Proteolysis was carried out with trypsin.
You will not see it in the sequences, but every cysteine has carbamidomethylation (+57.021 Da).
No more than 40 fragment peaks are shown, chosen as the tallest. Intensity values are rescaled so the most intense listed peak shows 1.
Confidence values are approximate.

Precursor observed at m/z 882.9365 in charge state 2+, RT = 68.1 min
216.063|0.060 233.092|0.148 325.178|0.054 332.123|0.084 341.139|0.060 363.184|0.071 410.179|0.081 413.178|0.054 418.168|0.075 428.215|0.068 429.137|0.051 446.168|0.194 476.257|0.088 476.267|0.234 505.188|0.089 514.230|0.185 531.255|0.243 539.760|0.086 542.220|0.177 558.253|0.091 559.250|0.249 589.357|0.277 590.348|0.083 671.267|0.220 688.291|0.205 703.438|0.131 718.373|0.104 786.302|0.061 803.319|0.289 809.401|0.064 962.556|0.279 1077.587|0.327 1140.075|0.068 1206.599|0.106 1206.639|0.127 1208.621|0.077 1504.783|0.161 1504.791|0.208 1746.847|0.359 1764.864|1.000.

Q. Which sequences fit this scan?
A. MEANLEDPYILITDK, 99%

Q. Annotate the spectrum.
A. 1764.864 (precursor) | 1077.587 (y9) | 803.319 (b7) | 962.556 (y8) | 589.357 (y5) | 559.250 (b5) | 531.255 (a5) | 476.267 (y4) | 671.267 (b6-NH3) | 1504.791 (y13) | 688.291 (b6) | 446.168 (b4) | 542.220 (b5-NH3) | 233.092 (a2) | 1206.639 (y10) | 505.188 (int. EDPY) | 332.123 (b3) | 363.184 (y3) | 428.215 (int. EANL) | 786.302 (b7-NH3) | 429.137 (b4-NH3)

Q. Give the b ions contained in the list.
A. b3, b4, b5, b6 and b7.

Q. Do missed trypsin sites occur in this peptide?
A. Count: 0.

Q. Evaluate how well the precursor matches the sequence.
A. Theoretical m/z = 882.9399, thus error = -3.8 ppm.

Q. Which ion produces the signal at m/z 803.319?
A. Ion: b7. m/z: 803.319. Corresponds to the first 7 residues (MEANLED), charge 1+.